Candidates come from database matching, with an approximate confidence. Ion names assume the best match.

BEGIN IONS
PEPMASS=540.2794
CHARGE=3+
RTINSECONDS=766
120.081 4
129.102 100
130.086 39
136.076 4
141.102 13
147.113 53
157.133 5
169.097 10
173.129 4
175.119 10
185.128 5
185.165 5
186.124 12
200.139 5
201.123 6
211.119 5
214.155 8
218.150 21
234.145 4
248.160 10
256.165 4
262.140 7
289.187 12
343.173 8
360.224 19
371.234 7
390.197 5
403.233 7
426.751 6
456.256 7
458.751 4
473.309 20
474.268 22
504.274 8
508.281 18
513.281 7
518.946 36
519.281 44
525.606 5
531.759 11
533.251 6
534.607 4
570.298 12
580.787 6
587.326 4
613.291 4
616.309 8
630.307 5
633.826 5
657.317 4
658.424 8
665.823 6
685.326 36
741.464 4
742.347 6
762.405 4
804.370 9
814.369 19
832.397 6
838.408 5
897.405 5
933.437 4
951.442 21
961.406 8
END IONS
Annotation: 147.11 -> y1 +K | 218.15 -> y2 +A | 289.19 -> y3 +A | 360.22 -> y4 +A | 473.31 -> y5 +I | 658.42 -> y6 +K[Carbamidomethyl] | 403.23 -> y7++ +M[Oxidation] | 343.17 -> b3 +ARD | 456.26 -> b4 +I | 570.30 -> b5 +N | 685.33 -> b6 +D | 814.37 -> b7 +E | 961.41 -> b8 +M[Oxidation] | 630.31 -> b10++ +K[Carbamidomethyl]I | 665.82 -> b11++ +A | 129.10 -> y1-H2O | 130.09 -> y1-NH3 | 200.14 -> y2-H2O | 201.12 -> y2-NH3 | 741.46 -> y7-CH4SO | 371.23 -> y7-CH4SO++ | 458.75 -> y8-H2O++ | 211.12 -> b2-NH3 | 897.41 -> b8-CH4SO | 657.32 -> b11-NH3++ | 518.95 -> precursor-CH4SO+++ | 534.61 -> precursor-NH3+++ | 256.17 -> internal IAA | 519.28 -> precursor-CH4SO+++ isotope
Rank 1: ARDINDEM[Oxidation]K[Carbamidomethyl]IAAAK
Reliability: fairly confident, 90%
Modifications: oxidation on M8 and carbamidomethylation on K9 | Formula: C66H115N21O24S | Mass error: +1.2 ppm | Matched intensity: 65% | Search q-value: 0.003 | Source protein: Malic protein NAD-binding protein (Cthe_0344, A3DCA3) | Taxon: Acetivibrio thermocellus | Precursor neutral mass: 1617.816 Da

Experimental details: Conditions of this sample: organism: SEM1b microbial consortium (Ruminiclostridium thermocellum, Coprothermobacter proteolyticus, Methanothermobacter thermautotrophicus and others); material: cells from culture; medium: spruce cellulose medium; time: 23 h. Cleaved with trypsin. Instrument used: Q Exactive. Fragmentation used: HCD.